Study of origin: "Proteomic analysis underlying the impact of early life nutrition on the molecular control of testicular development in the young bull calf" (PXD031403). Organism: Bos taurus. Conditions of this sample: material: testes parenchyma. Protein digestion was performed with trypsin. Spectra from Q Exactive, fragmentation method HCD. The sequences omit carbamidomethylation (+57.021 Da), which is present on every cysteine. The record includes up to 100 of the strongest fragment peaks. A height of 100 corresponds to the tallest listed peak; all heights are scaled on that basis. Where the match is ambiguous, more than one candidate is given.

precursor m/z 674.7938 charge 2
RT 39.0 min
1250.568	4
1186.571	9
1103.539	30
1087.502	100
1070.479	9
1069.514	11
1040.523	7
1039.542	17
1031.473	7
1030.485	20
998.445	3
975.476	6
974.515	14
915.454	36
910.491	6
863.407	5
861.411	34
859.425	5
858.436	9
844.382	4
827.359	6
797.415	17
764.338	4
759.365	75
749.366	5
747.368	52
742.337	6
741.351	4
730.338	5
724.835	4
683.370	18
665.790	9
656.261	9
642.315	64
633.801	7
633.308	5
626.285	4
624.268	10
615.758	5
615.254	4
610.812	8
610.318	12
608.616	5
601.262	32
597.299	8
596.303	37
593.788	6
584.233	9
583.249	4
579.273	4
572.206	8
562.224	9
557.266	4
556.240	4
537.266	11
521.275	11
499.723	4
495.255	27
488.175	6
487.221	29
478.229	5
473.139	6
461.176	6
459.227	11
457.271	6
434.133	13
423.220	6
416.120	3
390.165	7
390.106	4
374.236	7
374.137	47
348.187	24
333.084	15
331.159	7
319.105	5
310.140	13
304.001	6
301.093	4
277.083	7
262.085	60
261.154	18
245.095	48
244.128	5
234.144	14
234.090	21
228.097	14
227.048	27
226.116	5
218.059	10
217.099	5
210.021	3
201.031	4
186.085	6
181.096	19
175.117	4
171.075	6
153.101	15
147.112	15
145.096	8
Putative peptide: TCGDGVYTFNSK, probability 99%
Mods: only the fixed ones | Chemical formula: C57H85N15O21S | Calculated monoisotopic mass: 1347.5765 Da | Precursor error: -2.6 ppm | Explained intensity: 40% | Cleavages seen: 11 of 11 | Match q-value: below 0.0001 | Taxon: Bos taurus
Fragment matches:
| m/z | ion |
|---|---|
| 1087.502 | y10 |
| 759.365 | y6 |
| 262.085 | b2 |
| 596.303 | y5 |
| 915.454 | y8 |
| 495.255 | y4 |
| 348.187 | y3 |
| 234.090 | a2 |
| 1030.485 | y9 |
| 147.112 | y1 |
| 333.084 | internal CGD |
| 234.144 | y2 |
| 434.133 | b4 |
| 624.268 | y11++ |
| 858.436 | y7 |
| 1070.479 | y10-NH3 |
| 665.790 | precursor-H2O++ |
| 572.206 | b6-H2O |
| 331.159 | y3-NH3 |
| 473.139 | b5-H2O |
| 742.337 | y6-NH3 |
| 615.758 | y11-NH3++ |
| 319.105 | b3 |
| 478.229 | y4-NH3 |
| 741.351 | y6-H2O |
| 390.106 | internal CGDG |
| 301.093 | b3-H2O |
| 579.273 | y5-NH3 |
| 416.120 | b4-H2O |